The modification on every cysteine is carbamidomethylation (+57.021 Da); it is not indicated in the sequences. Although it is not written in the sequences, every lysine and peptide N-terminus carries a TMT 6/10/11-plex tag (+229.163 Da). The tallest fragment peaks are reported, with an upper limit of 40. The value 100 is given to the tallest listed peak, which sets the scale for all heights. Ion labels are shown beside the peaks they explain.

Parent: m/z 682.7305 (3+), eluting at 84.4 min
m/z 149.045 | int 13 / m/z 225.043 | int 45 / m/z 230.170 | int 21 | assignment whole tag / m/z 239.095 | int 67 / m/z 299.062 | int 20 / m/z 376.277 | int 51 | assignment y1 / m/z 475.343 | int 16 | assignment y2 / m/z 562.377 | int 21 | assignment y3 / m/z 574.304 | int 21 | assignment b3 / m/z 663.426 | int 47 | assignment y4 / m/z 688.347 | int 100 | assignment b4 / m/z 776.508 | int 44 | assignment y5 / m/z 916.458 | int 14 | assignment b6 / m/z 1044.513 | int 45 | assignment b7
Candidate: TDQNVEQLIITSVK
Confidence in the match: near certain, 99%
Modifications: only the fixed ones; Chemical formula: C84[13C]8H158N20[15N]2O29; Mass error: -3.8 ppm; Intensity explained: 72%; Backbone bonds with an ion: 9 of 13; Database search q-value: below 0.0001; Taxon: Danio rerio; Observed mass: 2045.170 Da; Order not fixed by the main ion series: T1-Q3, V5-E6

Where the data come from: In terms of species, the sample is from Danio rerio. Sample conditions: material: testis; time: 21 days exposure. The digesting enzyme was trypsin. Acquired on Q Exactive.